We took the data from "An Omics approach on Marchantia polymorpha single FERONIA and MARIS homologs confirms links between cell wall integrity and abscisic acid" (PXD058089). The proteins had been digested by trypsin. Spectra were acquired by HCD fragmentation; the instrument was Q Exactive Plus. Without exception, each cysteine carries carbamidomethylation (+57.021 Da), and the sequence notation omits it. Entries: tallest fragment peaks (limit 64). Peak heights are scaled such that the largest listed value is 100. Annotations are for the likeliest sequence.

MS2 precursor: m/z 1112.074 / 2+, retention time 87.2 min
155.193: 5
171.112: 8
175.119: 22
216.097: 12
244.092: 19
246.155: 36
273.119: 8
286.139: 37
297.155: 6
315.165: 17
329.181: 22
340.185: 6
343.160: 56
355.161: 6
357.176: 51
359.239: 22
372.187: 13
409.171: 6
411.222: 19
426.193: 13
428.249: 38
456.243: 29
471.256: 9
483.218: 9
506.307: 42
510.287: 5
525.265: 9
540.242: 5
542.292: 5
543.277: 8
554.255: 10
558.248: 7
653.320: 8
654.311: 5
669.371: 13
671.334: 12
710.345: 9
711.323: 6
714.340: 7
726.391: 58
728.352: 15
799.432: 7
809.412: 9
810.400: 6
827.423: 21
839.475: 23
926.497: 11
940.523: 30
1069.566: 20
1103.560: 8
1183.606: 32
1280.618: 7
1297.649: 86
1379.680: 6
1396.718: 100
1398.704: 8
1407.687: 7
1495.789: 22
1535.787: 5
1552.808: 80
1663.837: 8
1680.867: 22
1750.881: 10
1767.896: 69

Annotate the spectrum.
171.112	b2
175.119	y1
216.097	int SQ
244.092	int NE
246.155	y2
273.119	int SQG
286.139	b3
297.155	int VSQ-H2O
315.165	int VSQ
329.181	a4
343.160	int GDAV
357.176	b4
359.239	y3
372.187	int VSQG
428.249	a5
456.243	b5
506.307	y4
525.265	b6-H2O
543.277	b6
653.320	b7-H2O
654.311	b7-NH3
669.371	y5
671.334	b7
710.345	b8-H2O
711.323	b8-NH3
726.391	y6
728.352	b8
799.432	a9
809.412	b9-H2O
810.400	b9-NH3
827.423	b9
839.475	y7
926.497	b10
940.523	y8
1069.566	y9
1103.560	precursor-NH3(2+)
1183.606	y10
1280.618	y11-NH3
1297.649	y11
1379.680	y12-NH3
1396.718	y12
1495.789	y13
1535.787	y14-NH3
1552.808	y14
1663.837	y15-NH3
1680.867	y15
1750.881	y16-NH3
1767.896	y16

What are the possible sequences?
IGDAVSQGVVNNETLGYFIAR
Confidence in the match: high, 99%

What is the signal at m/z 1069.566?
m/z 1069.566 is labelled y9, which refers to the last 9 residues (ETLGYFIAR), charge 1+.

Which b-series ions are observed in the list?
b2, b3, b4, b5, b6, b7, b8, b9 and b10.

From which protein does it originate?
glycine--tRNA ligase (AXG93_2852s1130, A0A176WKK4), residues 353 to 373.